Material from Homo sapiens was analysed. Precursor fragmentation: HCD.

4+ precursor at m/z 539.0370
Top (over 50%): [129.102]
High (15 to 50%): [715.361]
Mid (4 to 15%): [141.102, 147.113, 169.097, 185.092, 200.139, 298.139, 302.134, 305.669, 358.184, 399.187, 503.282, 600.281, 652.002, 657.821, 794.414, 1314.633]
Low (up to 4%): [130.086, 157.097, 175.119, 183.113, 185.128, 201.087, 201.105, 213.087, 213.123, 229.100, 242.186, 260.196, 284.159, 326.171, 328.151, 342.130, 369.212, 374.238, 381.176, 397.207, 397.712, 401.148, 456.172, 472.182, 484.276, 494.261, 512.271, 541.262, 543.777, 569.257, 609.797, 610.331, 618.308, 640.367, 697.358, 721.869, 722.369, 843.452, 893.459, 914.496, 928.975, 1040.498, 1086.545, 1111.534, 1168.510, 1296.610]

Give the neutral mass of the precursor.
Result 2152.119 Da; calc: (m/z − 1.00728) × 4.

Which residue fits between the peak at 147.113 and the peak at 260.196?
Observed difference: 113.083. Matching residue: leucine or isoleucine (L/I). Residue mass: 113.084.

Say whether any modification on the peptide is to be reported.
Yes; deamidation on N12.

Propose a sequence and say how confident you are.
  AKPAETLKPMGN[Deamidated]AKPDENLK - 0.99

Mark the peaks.
129.102,y1-H2O
130.086,y1-NH3
147.113,y1
183.113,b2-NH3
200.139,b2
242.186,y2-H2O
260.196,y2
298.139,PAE internal
302.134,AET internal
342.130,PDE internal
358.184,y6(2+)
374.238,y3
399.187,PAET internal
401.148,PMGN[Deamidated] internal
456.172,PDEN internal
472.182,PMGN[Deamidated]A internal
503.282,y4
512.271,PAETL internal
543.777,y10(2+)
569.257,PDENL internal
600.281,PMGN[Deamidated]AK internal
618.308,y5
640.367,PAETLK internal
652.002,y18(3+)
657.821,y12(2+)
715.361,y6
721.869,y13(2+)
722.369,y13(2+)+i
843.452,y7
893.459,y16(2+)
914.496,y8
928.975,y17(2+)
1086.545,y10
1314.633,y12

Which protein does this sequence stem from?
Myosin light chain kinase, smooth muscle (MYLK, Q15746), residues 1041 to 1060.

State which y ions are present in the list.
y1, y2, y3, y4, y5, y6, y7, y8, y10, y12, y13, y16, y17 and y18.